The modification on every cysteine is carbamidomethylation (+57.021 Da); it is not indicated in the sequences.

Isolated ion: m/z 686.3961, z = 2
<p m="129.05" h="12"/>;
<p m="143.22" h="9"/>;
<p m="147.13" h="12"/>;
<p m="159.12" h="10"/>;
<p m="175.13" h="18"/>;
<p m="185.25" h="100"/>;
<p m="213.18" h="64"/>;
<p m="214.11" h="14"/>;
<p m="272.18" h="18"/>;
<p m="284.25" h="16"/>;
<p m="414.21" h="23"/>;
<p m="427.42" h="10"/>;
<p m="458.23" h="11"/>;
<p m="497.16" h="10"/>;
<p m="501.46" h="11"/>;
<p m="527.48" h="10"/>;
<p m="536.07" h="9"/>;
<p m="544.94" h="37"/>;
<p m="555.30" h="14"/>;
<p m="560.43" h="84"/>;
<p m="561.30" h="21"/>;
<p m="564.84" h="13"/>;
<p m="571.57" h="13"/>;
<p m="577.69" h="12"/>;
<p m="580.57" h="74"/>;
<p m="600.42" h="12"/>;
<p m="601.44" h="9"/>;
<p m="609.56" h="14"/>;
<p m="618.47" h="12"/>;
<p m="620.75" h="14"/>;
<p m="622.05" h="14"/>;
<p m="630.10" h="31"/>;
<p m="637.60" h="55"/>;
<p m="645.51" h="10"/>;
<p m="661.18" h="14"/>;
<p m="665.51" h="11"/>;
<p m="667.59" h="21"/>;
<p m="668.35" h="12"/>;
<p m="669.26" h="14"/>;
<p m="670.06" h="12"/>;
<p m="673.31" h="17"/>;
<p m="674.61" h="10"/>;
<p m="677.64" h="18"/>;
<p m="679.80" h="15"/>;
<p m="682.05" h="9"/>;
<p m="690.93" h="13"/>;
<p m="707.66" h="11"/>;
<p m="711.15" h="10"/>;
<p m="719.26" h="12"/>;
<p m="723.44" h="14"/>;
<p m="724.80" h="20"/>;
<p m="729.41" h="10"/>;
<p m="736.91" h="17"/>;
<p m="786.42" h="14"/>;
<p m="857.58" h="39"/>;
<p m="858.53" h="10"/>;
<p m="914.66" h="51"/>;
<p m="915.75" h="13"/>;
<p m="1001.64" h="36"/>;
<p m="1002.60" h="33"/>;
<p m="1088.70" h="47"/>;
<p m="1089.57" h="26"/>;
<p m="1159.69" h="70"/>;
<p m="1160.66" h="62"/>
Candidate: LVASSGPSLPSTKK
Posterior probability: 99%
Also possible: none close
Calculated mass: 1370.7769 Da
Precursor mass error: +0.5 ppm
Backbone bonds with an ion: 8 of 13
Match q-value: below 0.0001
Source protein: Uncharacterized protein (TGME49_224700, S8F0H4)
Residues: 900-913
Neutral mass: 1370.778 Da
Order not fixed by the main ion series: P7-L9, P10-K13
Ions assigned: 147.13 (y1), 185.25 (a2), 213.18 (b2), 284.25 (b3), 458.23 (b5), 501.46 (y10++), 544.94 (y11++), 560.43 (y5), 561.30 (y5 13C), 580.57 (y12++), 630.10 (y13++), 677.64 (precursor-H2O++), 857.58 (y8), 858.53 (y8 13C), 914.66 (y9), 915.75 (y9 13C), 1001.64 (y10), 1088.70 (y11), 1089.57 (y11 13C), 1159.69 (y12), 1160.66 (y12 13C)

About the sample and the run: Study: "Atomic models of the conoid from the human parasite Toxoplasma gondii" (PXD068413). The sample derives from Toxoplasma gondii. The peptides result from digestion with trypsin. MS/MS acquired on Orbitrap Eclipse. Fragment m/z values are accurate only to about 0.5.